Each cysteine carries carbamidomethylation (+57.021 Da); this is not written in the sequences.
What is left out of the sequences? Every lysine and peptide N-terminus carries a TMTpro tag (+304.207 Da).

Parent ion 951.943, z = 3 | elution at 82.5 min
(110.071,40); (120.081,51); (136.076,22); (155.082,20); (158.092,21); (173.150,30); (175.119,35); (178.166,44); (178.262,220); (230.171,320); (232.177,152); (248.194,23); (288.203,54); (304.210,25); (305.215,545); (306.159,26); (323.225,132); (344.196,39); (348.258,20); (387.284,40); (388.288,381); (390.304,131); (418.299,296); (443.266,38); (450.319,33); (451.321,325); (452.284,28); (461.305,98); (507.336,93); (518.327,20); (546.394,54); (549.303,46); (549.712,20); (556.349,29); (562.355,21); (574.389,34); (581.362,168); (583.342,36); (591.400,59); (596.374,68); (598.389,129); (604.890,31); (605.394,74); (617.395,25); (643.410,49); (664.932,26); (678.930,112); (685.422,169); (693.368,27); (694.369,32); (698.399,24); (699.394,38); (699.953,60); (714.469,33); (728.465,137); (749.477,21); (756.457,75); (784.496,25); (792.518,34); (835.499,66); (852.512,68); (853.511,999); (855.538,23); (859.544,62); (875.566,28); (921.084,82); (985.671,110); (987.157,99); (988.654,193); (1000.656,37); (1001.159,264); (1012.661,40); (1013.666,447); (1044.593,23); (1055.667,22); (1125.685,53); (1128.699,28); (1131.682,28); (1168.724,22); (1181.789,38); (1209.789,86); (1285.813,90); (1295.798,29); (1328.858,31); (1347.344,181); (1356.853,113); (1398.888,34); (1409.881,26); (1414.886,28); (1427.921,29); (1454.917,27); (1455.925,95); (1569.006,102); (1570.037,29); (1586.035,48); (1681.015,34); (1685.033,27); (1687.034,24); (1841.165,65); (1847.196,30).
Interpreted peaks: 451.32 (y1 +K), 598.39 (y2 +F), 685.42 (y3 +S), 756.46 (y4 +A), 853.51 (y5 +P), 1285.81 (y6 +K), 643.41 (y6^2), 1398.89 (y7 +L), 699.95 (y7^2), 1841.17 (y11), 921.08 (y11^2), 418.30 (b1 +L), 581.36 (b2 +Y), 1013.67 (b3 +K), 507.34 (b3^2), 1209.79 (b5 +PV), 605.39 (b5^2), 1356.85 (b6 +F), 678.93 (b6^2), 1455.93 (b7 +V), 728.47 (b7^2), 1569.01 (b8 +L), 1001.16 (b9^2 +K), 835.50 (y5-H2O), 390.30 (a1), 985.67 (a3), 1181.79 (a5), 1328.86 (a6), 1427.92 (a7), 344.20 (int(PVF)), 443.27 (int(PVFV)), 546.39 (int(LK)), 556.35 (int(PVFVL)), 596.37 (int(YK)), 988.65 (int(PVFVLK)), 120.08 (F immonium), 136.08 (Y immonium), 305.22 (whole tag)
Best hit: LYKPVFVLKPASFK (confidence 0.99)
PTMs: only the fixed ones; Elemental formula: C115[13C]28H229N21[15N]8O29; Calculated mass: 2852.8038 Da; Matched intensity: 62%; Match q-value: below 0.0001; Protein match: Titin (Ttn, A2ASS6); Organism: Mus musculus; Neutral mass: 2852.807 Da; Stretches of unproven order: P4-V5

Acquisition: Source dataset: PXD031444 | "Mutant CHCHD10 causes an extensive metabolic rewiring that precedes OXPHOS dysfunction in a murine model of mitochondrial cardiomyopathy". The analysed material came from Mus musculus. Sample conditions: material: heart. The protein sample was treated with trypsin for digestion. The spectra come from Orbitrap Fusion Lumos, and fragmentation was by HCD.